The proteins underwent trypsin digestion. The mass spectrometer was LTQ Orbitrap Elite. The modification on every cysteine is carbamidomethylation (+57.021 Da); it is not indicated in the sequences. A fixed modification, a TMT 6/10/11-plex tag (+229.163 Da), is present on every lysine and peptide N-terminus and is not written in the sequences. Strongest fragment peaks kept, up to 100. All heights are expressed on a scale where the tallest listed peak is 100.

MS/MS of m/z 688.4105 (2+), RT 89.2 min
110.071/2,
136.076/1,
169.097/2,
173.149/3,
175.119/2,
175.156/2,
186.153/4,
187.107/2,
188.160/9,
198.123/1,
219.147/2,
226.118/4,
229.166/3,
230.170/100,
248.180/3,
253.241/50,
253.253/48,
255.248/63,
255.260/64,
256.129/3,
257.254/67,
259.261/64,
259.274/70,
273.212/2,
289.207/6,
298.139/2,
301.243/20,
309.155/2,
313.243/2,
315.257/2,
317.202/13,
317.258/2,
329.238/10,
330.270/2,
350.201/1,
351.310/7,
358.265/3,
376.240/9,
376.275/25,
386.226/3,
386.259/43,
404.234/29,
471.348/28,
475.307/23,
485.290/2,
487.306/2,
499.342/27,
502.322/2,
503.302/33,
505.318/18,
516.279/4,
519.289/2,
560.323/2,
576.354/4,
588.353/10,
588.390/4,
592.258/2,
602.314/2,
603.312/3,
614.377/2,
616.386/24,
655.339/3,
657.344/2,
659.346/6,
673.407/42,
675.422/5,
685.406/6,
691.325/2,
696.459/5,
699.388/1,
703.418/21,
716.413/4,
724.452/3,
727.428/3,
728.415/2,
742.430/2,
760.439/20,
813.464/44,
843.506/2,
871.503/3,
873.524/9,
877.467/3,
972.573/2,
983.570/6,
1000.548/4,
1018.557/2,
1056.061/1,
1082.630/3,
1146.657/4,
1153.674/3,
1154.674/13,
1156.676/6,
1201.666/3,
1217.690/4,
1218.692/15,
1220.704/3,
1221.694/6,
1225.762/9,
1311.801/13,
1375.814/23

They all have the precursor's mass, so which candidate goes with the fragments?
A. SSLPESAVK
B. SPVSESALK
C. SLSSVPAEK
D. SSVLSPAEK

D
Matched b and y ion counts: 5 for A, 3 for B, 8 for C and 13 for D.

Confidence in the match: 99%
Annotation: 230.170 = cleaved tag, 256.129 = internal SPA, 289.207 = a1, 298.139 = internal PAE, 317.202 = b1, 358.265 = y1-H2O, 376.240 = a2, 376.275 = y1, 386.226 = b2-H2O, 404.234 = b2, 475.307 = a3, 485.290 = b3-H2O, 487.306 = y2-H2O, 503.302 = b3, 505.318 = y2, 576.354 = y3, 588.390 = a4, 616.386 = b4, 673.407 = y4, 675.422 = a5, 685.406 = b5-H2O, 703.418 = b5, 742.430 = y5-H2O, 760.439 = y5, 871.503 = b7, 873.524 = y6, 1000.548 = b8, 1375.814 = precursor